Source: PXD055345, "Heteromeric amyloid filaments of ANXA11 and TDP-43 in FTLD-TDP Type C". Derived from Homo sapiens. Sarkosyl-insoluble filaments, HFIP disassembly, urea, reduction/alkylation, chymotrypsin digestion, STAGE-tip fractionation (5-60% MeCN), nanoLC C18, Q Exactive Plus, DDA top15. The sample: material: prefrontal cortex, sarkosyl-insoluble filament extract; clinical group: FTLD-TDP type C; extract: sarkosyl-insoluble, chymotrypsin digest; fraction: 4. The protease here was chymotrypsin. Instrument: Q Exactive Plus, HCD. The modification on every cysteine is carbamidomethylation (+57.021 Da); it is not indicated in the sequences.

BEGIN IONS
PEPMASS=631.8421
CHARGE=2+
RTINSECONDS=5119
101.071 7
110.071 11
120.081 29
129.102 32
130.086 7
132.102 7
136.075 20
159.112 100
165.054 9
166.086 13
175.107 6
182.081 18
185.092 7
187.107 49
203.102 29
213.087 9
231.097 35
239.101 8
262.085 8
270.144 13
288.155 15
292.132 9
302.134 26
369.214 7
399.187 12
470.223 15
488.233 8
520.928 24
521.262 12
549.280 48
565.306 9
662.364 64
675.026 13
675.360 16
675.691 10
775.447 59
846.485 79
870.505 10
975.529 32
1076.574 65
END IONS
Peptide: SVTEALIRTCL
ID confidence: 0.99
Calculated mass: 1261.6700 Da
Share of listed intensity explained: 73%
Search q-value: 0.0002
Protein: Glutamine synthetase (GLUL, P15104)
Residues: 350-360
Species: Homo sapiens
Neutral mass: 1261.670 Da
Peak assignments: 159.112 [a2], 846.485 [y7], 1076.574 [y9], 662.364 [y5], 775.447 [y6], 187.107 [b2], 549.280 [y4], 231.097 [int. TE], 975.529 [y8], 203.102 [int. TE-28], 302.134 [int. TEA], 470.223 [b5-18], 288.155 [b3], 270.144 [b3-18], 399.187 [b4-18], 870.505 [b8], 213.087 [int. TE-18], 292.132 [y2], 262.085 [int. TC], 488.233 [b5], 132.102 [y1]